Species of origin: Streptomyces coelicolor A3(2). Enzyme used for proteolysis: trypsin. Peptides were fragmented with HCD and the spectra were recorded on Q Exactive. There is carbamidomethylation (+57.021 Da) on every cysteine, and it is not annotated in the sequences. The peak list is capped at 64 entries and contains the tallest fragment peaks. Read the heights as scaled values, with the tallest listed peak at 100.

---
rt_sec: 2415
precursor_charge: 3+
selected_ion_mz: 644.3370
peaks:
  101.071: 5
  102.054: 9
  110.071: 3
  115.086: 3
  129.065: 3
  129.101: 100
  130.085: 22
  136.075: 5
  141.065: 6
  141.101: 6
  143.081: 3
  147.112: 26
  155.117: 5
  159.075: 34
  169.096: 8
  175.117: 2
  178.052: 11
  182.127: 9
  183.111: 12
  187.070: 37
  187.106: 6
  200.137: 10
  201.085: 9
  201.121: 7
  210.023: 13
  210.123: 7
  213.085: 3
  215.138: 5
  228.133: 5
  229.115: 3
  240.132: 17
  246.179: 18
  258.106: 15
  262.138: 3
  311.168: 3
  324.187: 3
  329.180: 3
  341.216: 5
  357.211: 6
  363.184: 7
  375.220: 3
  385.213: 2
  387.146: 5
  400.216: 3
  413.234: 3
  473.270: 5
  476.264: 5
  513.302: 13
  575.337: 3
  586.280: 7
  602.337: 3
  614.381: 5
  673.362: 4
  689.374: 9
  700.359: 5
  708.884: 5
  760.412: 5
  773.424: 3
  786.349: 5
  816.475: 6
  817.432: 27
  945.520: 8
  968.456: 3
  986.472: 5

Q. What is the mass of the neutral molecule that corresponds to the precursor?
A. 1929.989 Da, calculated as (m/z − 1.00728) × 3.

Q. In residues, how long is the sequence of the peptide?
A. The peptide has 20 residues.

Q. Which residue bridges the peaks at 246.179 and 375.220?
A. A gap of 129.041 fits glutamate (E), residue mass 129.043.

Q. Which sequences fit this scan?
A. DAAEKAAESLKGAGASVEVK, probability 99%

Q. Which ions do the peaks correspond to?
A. int. GA-CO 101.07 | immonium E 102.05 | int. AA-CO 115.09 | int. GA 129.07 | y1-H2O 129.10 | y1-NH3 130.09 | int. AA 143.08 | y1 147.11 | a2 159.08 | int. SV-H2O 169.10 | int. SL-H2O 183.11 | b2 187.07 | int. SV 187.11 | int. KA 200.14 | int. AE 201.09 | int. SL 201.12 | int. VE 229.12 | y2 246.18 | b3 258.11 | int. AEK-H2O 311.17 | int. AEK 329.18 | y3-H2O 357.21 | y3 375.22 | b4 387.15 | y9-H2O²⁺ 400.22 | y10²⁺ 473.27 | b6 586.28 | y14²⁺ 673.36 | y7 689.37 | y15-NH3²⁺ 700.36 | y15²⁺ 708.88 | y8 760.41 | b8 786.35 | y9 817.43 | y10 945.52 | b10-H2O 968.46 | b10 986.47

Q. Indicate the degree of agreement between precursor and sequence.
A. The error is -6.0 ppm relative to the theoretical m/z of 644.3409.

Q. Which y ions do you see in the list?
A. y1, y2, y3, y7, y8, y9, y10, y14 and y15.